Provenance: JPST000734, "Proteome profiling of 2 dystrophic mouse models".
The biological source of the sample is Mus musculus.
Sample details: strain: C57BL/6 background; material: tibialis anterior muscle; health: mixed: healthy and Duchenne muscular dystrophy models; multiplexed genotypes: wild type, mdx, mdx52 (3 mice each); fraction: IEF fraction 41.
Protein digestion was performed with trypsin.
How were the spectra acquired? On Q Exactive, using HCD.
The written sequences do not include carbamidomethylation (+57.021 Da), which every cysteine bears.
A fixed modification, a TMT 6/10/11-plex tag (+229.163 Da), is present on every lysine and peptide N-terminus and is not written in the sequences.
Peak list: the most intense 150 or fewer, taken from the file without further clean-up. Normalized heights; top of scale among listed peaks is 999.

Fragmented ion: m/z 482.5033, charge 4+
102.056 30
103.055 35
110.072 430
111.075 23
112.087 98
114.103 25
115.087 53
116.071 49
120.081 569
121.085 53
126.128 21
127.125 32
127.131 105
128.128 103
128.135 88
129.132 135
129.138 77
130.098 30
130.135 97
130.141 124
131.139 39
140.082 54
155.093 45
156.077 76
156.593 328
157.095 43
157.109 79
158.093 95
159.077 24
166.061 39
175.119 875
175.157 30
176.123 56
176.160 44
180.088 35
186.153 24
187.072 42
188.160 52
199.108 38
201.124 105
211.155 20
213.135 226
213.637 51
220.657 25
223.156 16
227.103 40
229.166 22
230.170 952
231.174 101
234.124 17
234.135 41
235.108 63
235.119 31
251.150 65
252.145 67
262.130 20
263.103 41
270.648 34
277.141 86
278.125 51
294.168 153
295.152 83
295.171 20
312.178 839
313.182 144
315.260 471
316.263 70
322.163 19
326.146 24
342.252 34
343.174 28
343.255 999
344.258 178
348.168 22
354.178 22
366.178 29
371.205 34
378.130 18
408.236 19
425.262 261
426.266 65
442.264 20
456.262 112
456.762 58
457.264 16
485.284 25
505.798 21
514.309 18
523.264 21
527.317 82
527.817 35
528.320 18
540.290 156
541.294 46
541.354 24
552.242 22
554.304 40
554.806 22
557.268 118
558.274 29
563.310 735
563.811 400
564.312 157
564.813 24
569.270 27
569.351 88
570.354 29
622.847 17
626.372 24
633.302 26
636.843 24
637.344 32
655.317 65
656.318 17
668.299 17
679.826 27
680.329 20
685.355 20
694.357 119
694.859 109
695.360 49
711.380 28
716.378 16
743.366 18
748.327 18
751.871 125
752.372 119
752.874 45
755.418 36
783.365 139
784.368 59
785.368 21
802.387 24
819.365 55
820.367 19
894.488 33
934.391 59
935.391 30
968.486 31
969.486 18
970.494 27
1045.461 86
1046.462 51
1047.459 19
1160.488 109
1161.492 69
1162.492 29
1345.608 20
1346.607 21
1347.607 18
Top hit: IPEGERVDFDDIHR, probability 0.99
Mods: only the fixed ones; Chemical formula: C81[13C]4H132N23[15N]O27; Theoretical neutral mass: 1925.9798 Da; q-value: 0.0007; From protein: Troponin T, slow skeletal muscle (Tnnt1, O88346); Organism: Mus musculus; Neutral mass: 1925.984 Da; Order not shown by the fragments: P2-E3
Ions assigned: imm. E 102.056 | imm. H 110.072 | imm. H 13C 111.075 | imm. R-NH3 112.087 | imm. F 120.081 | imm. F 13C 121.085 | reporter 126.128 | reporter 127.125 | reporter 127.131 | reporter 128.128 | reporter 128.135 | reporter 129.132 | reporter 129.138 | reporter 130.135 | reporter 130.141 | reporter 131.139 | y2++ 156.593 | y2++ 13C 157.095 | y1-H2O 157.109 | y1-NH3 158.093 | internal-EG-CO 159.077 | y1 175.119 | y1 13C 176.123 | internal-EG 187.072 | internal-PE-CO 199.108 | y3++ 213.135 | y3++ 13C 213.637 | internal-IH-CO 223.156 | internal-PE 227.103 | intact tag 230.170 | intact tag 13C 231.174 | internal-DF-CO 235.108 | internal-IH 251.150 | internal-DF 263.103 | y4++ 270.648 | y2-H2O 294.168 | y2-NH3 295.152 | y2-H2O 13C 295.171 | y2 312.178 | y2 13C 313.182 | a1 315.260 | a1 13C 316.263 | internal-GER 343.174 | b1 343.255 | b1 13C 344.258 | internal-DIH 366.178 | internal-RVD 371.205 | internal-DFD 378.130 | y3-NH3 408.236 | y3 425.262 | y3 13C 426.266 | b6++ 456.262 | b6++ 13C 456.762 | b6++ 13C2 457.264 | b7++ 505.798 | y4-NH3 523.264 | y4 540.290 | y4 13C 541.294 | a3 541.354 | b8-H2O++ 554.304 | b8-H2O++ 13C 554.806 | b8++ 563.310 | b8++ 13C 563.811 | b8++ 13C2 564.312 | b8++ 13C3 564.813 | internal-PEGER 569.270 | b3 569.351 | b3 13C 570.354 | b4 626.372 | b9++ 636.843 | b9++ 13C 637.344 | y5 655.317 | y5 13C 656.318 | y11++ 679.826 | y11++ 13C 680.329 | b10-H2O++ 685.355 | b10++ 694.357 | b10++ 13C 694.859 | b10++ 13C2 695.360 | b11++ 751.871 | b11++ 13C 752.372 | b11++ 13C2 752.874 | b5 755.418 | y6 802.387 | b6-NH3 894.488